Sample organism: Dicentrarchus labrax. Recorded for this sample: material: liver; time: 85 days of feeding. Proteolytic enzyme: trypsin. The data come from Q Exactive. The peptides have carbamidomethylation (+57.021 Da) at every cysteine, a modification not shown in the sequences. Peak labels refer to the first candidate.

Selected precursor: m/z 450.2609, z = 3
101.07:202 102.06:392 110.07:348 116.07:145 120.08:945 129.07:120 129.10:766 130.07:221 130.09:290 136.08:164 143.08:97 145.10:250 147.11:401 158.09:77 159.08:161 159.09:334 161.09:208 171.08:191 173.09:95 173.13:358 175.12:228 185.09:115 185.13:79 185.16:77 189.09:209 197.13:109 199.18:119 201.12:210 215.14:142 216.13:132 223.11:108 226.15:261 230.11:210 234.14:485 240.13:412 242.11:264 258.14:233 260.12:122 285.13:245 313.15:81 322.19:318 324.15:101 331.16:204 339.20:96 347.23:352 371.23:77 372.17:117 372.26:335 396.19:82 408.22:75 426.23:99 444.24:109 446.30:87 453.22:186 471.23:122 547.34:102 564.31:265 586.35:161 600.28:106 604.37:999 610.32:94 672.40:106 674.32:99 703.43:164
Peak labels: 147.11 is y1; 234.14 is y2; 347.23 is y3; 446.30 is y4; 547.34 is y5; 604.37 is y6; 703.43 is y7; 189.09 is b2; 260.12 is b3; 331.16 is b4; 444.24 is b5; 129.10 is y1-18; 130.09 is y1-17; 216.13 is y2-18; 215.14 is y4-17(2+); 586.35 is y6-18; 171.08 is b2-18; 242.11 is b3-18; 313.15 is b4-18; 426.23 is b5-18; 161.09 is a2; 230.11 is SAA internal; 240.13 is TVG-18 internal; 258.14 is TVG internal; 371.23 is GTVI internal
ID: TSAALTTVGTVISK
Match confidence: 99%
Alternative assignments: none
Modified residues: none
Monoisotopic mass: 1347.7609 Da
Precursor error: -0.1 ppm
Explained intensity: 46%
Backbone bonds with an ion: 11 of 13
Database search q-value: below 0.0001
Protein: Tpd52 like 2b (tpd52l2b, A0A8C4DPD1)
Protein positions: 167-180
Species: Dicentrarchus labrax